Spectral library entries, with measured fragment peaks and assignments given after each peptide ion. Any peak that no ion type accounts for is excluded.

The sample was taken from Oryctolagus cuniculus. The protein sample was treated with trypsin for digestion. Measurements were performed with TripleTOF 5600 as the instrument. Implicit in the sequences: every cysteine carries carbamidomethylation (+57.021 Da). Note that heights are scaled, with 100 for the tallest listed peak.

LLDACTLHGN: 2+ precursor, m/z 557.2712
110.072(45%) = imm(H);133.044(6%) = imm(C(cam));195.088(17%) = internal-HG;199.181(58%) = a2;227.176(20%) = b2
229.117(9%) = internal-LD;244.078(6%) = internal-CT-H2O;251.150(14%) = internal-LH;262.087(5%) = internal-CT;300.156(5%) = internal-LDA
308.173(9%) = internal-LHG;310.116(9%) = y3-NH3;327.142(78%) = y3;342.206(12%) = b3;347.101(9%) = internal-DAC
352.199(9%) = internal-TLH;440.224(14%) = y4;512.232(7%) = internal-CTLH;541.277(19%) = y5;555.270(6%) = b5-H2O
684.279(5%) = y6-NH3;701.310(23%) = y6;755.319(12%) = y7-NH3;772.340(30%) = y7;870.342(7%) = y8-NH3
887.370(100%) = y8;1000.455(16%) = y9
Certainty: confident, 99%

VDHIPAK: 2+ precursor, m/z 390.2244
110.071(40%) = imm(H);130.086(23%) = y1-NH3;200.138(13%) = y2-H2O;283.176(16%) = y5²⁺;315.203(79%) = y3
334.151(19%) = b3-H2O;340.687(13%) = y6²⁺;352.159(100%) = b3;381.214(6%) = parent-H2O²⁺;428.287(18%) = y4
437.253(7%) = a4;447.236(8%) = b4-H2O;465.245(23%) = b4;565.338(11%) = y5;680.380(26%) = y6
Certainty: probable, 90%

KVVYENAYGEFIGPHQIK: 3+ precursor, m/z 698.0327
102.054(14%) = imm(E);110.072(45%) = imm(H);120.081(53%) = imm(F);129.103(81%) = y1-H2O;136.078(100%) = imm(Y)
211.148(14%) = b2-NH3;309.226(17%) = b3-H2O;358.192(19%) = b6-H2O²⁺;370.245(22%) = y3-H2O;371.225(17%) = y3-NH3
388.257(16%) = y3;525.323(17%) = y4;619.344(23%) = b5;622.370(39%) = y5;679.392(96%) = y6
716.363(22%) = b6-NH3;792.484(22%) = y7;804.432(47%) = b7;883.436(16%) = y15²⁺;1024.509(17%) = b9
1125.604(36%) = y10;1153.552(23%) = b10;1288.671(17%) = y11
Certainty: confident, 99%

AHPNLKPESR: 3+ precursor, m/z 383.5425
110.070(24%) = imm(H);175.119(4%) = y1;181.108(13%) = a2;184.108(7%) = internal-PN-CO;209.104(34%) = b2
212.102(35%) = internal-PN;242.186(4%) = internal-LK;244.139(32%) = y2-H2O;244.626(7%) = y4²⁺;245.126(9%) = y2-NH3
262.151(5%) = y2;288.140(3%) = b3-H2O;314.136(3%) = internal-PES;325.186(8%) = internal-PNL;391.193(11%) = y3
420.196(4%) = b4;422.245(3%) = y7²⁺;462.251(5%) = y8-NH3²⁺;470.238(6%) = y4-H2O;470.767(24%) = y8²⁺
471.215(9%) = y4-NH3;488.243(100%) = y4;598.325(3%) = y5-H2O;599.310(2%) = y5-NH3;616.341(17%) = y5
729.435(10%) = y6;843.474(6%) = y7
Certainty: confident, 99%

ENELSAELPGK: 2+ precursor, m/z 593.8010
102.054(7%) = a1;129.103(11%) = y1-H2O;130.087(4%) = y1-NH3;201.123(4%) = internal-LS;204.136(22%) = y2
215.140(5%) = internal-EL-CO;226.083(23%) = b2-H2O;227.070(7%) = b2-NH3;243.133(4%) = internal-EL;244.092(17%) = b2
283.179(5%) = y3-H2O;288.121(17%) = internal-SAE;301.188(100%) = y3;355.127(21%) = b3-H2O;373.133(8%) = b3
401.204(5%) = internal-ELSA;414.271(16%) = y4;468.211(5%) = b4-H2O;525.295(4%) = y5-H2O;543.318(4%) = y5
555.235(4%) = b5-H2O;614.356(12%) = y6;626.278(4%) = b6-H2O;701.384(47%) = y7;814.476(14%) = y8
943.509(5%) = y9
Certainty: confident, 99%